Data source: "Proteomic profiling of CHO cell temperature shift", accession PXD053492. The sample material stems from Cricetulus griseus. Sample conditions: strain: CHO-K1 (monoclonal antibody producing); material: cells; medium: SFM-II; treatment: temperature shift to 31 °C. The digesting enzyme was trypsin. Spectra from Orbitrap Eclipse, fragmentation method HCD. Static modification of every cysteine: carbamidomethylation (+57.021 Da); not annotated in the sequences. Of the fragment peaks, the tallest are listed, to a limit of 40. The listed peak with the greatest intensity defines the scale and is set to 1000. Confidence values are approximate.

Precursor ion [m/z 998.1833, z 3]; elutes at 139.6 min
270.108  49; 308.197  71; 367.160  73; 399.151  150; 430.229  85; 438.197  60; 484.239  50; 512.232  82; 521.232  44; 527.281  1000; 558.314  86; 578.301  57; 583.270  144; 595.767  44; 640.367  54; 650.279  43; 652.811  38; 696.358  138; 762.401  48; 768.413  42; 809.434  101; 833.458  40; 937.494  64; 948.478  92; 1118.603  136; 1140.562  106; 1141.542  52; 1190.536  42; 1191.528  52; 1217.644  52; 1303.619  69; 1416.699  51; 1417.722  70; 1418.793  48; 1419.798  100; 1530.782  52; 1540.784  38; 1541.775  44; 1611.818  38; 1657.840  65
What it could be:
1. QEYVELGDQQLLLQPGDEIAIIPPISGG	0.90
Molecular formula: C134H214N32O45 | Theoretical neutral mass: 2991.5441 Da | Mass error: -5.3 ppm | Bond coverage: 7 of 27 | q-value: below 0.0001 | Residues whose order the peaks leave open: Q1-Q10, L13-Q14, P15-I21, P24-G28
Ion assignments:
internal-PGD	270.108
internal-IPP	308.197
internal-PGDE	399.151
y5	430.229
internal-PGDEI	512.232
y6	527.281
internal-PGDEIA	583.270
y7	640.367
b10	1190.536
b11	1303.619
b12	1416.699
b14	1657.840